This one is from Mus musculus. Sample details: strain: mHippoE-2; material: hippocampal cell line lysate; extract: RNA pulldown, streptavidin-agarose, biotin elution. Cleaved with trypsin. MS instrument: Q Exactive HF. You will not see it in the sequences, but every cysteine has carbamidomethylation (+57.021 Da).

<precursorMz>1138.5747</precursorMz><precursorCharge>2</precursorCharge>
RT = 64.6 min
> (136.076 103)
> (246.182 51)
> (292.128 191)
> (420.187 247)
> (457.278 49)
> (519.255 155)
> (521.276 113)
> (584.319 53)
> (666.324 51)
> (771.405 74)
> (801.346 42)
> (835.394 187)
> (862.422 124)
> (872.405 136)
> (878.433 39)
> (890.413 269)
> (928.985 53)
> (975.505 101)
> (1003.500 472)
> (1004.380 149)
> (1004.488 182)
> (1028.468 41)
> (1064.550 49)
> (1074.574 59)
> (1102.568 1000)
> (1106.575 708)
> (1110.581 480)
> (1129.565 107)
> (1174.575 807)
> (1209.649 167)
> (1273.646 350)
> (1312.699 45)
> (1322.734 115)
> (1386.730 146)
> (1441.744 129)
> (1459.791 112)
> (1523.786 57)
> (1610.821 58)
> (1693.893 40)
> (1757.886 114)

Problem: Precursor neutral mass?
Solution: 2275.135 Da, obtained as 2 × (m/z − 1.00728).

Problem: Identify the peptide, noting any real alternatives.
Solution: {"YQQVFSHIVPLEGQEM[Oxidation]QVK": "99%"}

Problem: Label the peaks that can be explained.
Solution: 136.076 [Imm-Y], 246.182 [y2], 292.128 [b2], 420.187 [b3], 457.278 [y4-CH4SO], 519.255 [b4], 521.276 [y4], 666.324 [b5], 835.394 [y7], 862.422 [a7], 872.405 [b7-H2O], 878.433 [b15^2], 890.413 [b7], 928.985 [y16^2], 975.505 [a8], 1003.500 [b8], 1074.574 [a9], 1102.568 [b9], 1106.575 [parent-CH4SO^2], 1110.581 [y10-CH4SO], 1129.565 [parent-H2O^2], 1174.575 [y10], 1209.649 [y11-CH4SO], 1273.646 [y11], 1312.699 [b11], 1322.734 [y12-CH4SO], 1386.730 [y12], 1441.744 [b12], 1459.791 [y13-CH4SO], 1523.786 [y13], 1610.821 [y14], 1693.893 [y15-CH4SO], 1757.886 [y15]

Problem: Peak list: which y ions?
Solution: y2, y4, y7, y10, y11, y12, y13, y14, y15 and y16.

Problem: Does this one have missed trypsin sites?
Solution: The peptide contains none.

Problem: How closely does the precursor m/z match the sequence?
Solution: The m/z calculates to 1138.5726, so the error is +1.8 ppm.